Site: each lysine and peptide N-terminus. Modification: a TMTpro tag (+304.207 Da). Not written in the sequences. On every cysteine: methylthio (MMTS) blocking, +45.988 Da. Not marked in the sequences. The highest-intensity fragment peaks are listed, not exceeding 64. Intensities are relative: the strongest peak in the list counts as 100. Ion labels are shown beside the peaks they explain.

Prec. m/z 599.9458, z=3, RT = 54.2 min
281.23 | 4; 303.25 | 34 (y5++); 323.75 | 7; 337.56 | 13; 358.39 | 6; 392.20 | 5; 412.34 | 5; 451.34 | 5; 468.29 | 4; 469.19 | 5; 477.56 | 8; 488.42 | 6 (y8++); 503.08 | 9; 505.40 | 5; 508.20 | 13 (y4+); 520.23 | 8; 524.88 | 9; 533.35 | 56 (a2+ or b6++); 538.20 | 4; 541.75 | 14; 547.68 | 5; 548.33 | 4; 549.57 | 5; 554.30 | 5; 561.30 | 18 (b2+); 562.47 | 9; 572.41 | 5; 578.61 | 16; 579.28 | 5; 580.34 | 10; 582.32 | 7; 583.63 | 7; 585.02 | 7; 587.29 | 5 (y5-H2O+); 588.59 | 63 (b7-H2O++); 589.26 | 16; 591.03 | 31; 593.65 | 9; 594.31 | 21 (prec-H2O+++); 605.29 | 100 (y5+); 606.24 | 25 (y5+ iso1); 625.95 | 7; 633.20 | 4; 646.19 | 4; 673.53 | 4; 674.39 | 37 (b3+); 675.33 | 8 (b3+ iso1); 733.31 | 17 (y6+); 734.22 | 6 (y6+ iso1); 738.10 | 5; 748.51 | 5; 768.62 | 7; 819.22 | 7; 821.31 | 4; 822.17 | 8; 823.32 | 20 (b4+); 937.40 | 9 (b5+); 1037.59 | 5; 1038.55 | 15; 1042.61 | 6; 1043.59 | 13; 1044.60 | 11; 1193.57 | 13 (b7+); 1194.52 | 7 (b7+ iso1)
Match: QQICNQQPPCSR
P(correct): 99%
Could also be: n/a
Calculated monoisotopic mass: 1796.8115 Da
Share of listed intensity explained: 56%
Bonds covered: 7 of 11
Protein: Zinc finger CCCH-type antiviral protein 1 (ZC3HAV1, Q7Z2W4)
Position in protein: 159-170
Taxon: Homo sapiens
Observed mass: 1796.816 Da

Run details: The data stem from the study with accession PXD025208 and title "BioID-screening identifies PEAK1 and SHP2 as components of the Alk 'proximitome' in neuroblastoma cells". Source species: Homo sapiens. Conditions of this sample: strain: neuroblastoma cell line expressing inducible ALK-BirA*; material: cells; extract: streptavidin pull-down of biotinylated proteins. Digestion: trypsin. The fragmentation method was CID, and the measurements were made on Orbitrap Fusion Lumos. Fragment m/z values are accurate only to about 0.5.